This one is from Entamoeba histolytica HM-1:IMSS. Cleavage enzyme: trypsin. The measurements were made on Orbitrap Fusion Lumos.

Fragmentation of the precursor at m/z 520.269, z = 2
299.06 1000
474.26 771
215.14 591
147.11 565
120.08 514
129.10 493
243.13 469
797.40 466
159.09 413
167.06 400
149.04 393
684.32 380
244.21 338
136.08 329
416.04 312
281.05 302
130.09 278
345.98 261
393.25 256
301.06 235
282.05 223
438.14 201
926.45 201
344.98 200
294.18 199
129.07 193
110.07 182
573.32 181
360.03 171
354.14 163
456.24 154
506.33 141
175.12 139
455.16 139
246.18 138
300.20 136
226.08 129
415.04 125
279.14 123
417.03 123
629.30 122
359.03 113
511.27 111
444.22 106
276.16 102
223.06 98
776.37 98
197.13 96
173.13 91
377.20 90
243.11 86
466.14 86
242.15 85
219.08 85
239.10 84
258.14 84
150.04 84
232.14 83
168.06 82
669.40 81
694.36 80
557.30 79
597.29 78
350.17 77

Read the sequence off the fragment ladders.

Neutral mass 1038.523 Da (precursor m/z 520.269, 2+).

y ladder as read from the C-terminus, with water plus a proton (19.018) as the base:
y1 147.11: +128.09 = K
y2 294.18: +147.07 = F
y ion 597.29: +303.11 = residues left unassigned
y ion 684.32: +87.03 = S
y ion 797.40: +113.08 = L/I
y ion 926.45: +129.05 = E
Delta (MH+ - last y): 113.08 = L/I

So far the sequence reads LELS[gap 303.11]FK, with masses in place of the unread parts. L = Leu or Ile.

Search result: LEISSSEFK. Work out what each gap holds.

SSE weighs 303.107, for the gap of 303.11.
Calculated mass 1038.523 Da; observed 1038.523 Da.

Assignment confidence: 99%
Ions assigned: 215.14 a2, 147.11 y1, 120.08 immonium F, 129.10 y1-H2O, 243.13 b2, 797.40 y7, 684.32 y6, 130.09 y1-NH3, 926.45 y8, 294.18 y2, 597.29 y5